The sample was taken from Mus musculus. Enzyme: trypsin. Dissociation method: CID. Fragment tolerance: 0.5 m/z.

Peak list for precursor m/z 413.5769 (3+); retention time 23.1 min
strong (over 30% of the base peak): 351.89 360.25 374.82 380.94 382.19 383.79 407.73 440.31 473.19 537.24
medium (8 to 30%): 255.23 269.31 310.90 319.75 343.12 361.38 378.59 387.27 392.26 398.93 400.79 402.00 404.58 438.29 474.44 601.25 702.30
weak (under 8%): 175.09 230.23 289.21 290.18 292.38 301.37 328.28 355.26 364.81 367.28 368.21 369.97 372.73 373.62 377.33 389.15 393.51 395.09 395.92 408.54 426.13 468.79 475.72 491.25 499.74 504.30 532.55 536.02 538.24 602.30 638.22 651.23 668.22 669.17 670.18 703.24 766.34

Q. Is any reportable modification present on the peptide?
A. Yes, this peptide has a TMT 6/10/11-plex tag on the N-terminus.

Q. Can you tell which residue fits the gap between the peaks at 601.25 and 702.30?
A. The match is threonine (T): gap 101.05, residue mass 101.05.

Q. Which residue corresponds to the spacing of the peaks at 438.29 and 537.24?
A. The step is 98.95; valine (V) has residue mass 99.07 and matches it.

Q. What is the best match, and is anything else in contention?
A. [TMT6plex]-HAVTQLANR
ID confidence: 99%
Also possible: none in contention

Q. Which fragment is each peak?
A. y1 175.09, b3(2+) 269.31, y2 289.21, b4-H2O(2+) 310.90, b4(2+) 319.75, y6(2+) 351.89, y3 360.25, y3 13C 361.38, b1 367.28, b5-H2O(2+) 374.82, b5(2+) 383.79, y7-H2O(2+) 392.26, prec-H2O(3+) 407.73, b2 438.29, b6(2+) 440.31, y4 473.19, b7(2+) 475.72, b3 537.24, b3 13C 538.24, y5 601.25, y5 13C 602.30, b4 638.22, y6 702.30, y6 13C 703.24, b5 766.34

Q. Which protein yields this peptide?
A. T-complex protein 1 subunit beta (Cct2, P80314), residues 419 to 427.

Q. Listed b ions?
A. b1, b2, b3, b4, b5, b6 and b7.